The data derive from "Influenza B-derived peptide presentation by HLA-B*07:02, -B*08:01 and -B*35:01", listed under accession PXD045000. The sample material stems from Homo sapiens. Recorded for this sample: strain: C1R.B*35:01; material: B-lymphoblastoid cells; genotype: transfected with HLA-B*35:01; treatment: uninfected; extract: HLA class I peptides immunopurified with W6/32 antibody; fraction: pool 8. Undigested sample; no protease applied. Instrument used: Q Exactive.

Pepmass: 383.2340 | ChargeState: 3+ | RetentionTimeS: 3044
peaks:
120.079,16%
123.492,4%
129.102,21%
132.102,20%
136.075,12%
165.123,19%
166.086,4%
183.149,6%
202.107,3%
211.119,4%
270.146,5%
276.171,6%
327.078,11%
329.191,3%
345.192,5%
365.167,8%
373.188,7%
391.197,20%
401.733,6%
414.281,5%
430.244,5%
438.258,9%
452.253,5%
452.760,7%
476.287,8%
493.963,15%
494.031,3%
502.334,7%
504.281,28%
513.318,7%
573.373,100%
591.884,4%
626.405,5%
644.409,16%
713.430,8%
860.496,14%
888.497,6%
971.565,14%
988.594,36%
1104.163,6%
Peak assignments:
132.102: y1
502.334: y4
573.373: y5
644.409: y6
276.171: b2
391.197: b3
504.281: b4
401.733: b7²⁺
452.253: b8²⁺
373.188: b3-H2O
476.287: a4
329.191: int(ART)
120.079: immonium F
Top hit: KFDLAARTLL (prob. 0.99)
Modifications: none
Monoisotopic mass: 1146.6761 Da
Bond coverage: 8 of 9
Neutral mass: 1146.680 Da
Order not shown by the fragments: K1-F2